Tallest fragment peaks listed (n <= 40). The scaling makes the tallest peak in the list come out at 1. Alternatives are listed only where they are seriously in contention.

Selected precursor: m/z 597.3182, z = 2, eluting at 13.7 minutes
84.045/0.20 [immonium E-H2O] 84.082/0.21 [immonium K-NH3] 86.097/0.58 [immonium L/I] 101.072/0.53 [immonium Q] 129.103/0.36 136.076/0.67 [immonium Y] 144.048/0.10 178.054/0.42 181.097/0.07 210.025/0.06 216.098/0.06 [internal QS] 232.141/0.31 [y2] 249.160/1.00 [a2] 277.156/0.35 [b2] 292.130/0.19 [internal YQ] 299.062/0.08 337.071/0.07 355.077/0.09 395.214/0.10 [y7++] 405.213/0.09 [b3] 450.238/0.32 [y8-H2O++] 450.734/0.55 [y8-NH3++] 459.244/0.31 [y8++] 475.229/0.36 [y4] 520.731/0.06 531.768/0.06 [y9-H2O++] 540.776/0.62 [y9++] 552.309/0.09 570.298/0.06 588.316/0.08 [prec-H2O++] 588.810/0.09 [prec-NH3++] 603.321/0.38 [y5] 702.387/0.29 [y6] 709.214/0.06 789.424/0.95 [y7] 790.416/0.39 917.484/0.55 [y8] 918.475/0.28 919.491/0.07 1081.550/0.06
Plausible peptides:
1. IYQSVKNEGR	secure
Modified residues: none
Molecular formula: C51H84N16O17
Share of listed intensity explained: 79%
Bond coverage: 7 of 9
Order taken from the database: N7-E8, G9-R10

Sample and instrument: Taxonomy: Homo sapiens. Digestion: trypsin. Ion dissociation was performed by HCD.